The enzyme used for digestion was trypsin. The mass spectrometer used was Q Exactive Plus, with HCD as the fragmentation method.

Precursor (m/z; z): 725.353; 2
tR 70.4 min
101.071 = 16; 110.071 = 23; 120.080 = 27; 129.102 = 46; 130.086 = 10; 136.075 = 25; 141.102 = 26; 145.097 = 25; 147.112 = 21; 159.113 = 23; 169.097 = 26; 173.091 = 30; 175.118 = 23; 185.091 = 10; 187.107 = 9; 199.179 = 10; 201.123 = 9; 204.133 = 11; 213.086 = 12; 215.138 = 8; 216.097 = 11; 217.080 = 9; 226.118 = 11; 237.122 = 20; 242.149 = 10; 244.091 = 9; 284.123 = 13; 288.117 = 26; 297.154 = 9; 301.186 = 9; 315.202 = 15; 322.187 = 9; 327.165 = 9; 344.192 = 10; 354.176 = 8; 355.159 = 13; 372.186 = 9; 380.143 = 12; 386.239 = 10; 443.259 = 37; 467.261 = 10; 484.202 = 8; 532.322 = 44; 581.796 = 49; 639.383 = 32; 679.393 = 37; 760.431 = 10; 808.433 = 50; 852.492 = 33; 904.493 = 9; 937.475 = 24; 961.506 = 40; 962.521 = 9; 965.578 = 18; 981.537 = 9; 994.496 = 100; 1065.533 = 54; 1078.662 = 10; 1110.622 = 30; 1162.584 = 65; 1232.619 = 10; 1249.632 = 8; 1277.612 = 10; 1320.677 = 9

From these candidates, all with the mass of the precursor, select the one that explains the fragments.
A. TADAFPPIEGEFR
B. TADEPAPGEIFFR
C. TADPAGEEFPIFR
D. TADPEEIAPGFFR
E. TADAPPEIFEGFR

C

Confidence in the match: almost certain
Matched peaks: imm F at 120.080, internal PA-CO at 141.102, a2+ at 145.097, internal PA at 169.097, b2+ at 173.091, y1+ at 175.118, internal DP-CO at 185.091, internal DP at 213.086, internal PAG at 226.118, internal ADP at 284.123, b3+ at 288.117, y2+ at 322.187, internal ADPA at 355.159, internal PAGEE at 484.202, y4+ at 532.322, y10++ at 581.796, y5+ at 679.393, y6+ at 808.433, y7+ at 937.475, y8+ at 994.496, y9+ at 1065.533, y10+ at 1162.584, y11+ at 1277.612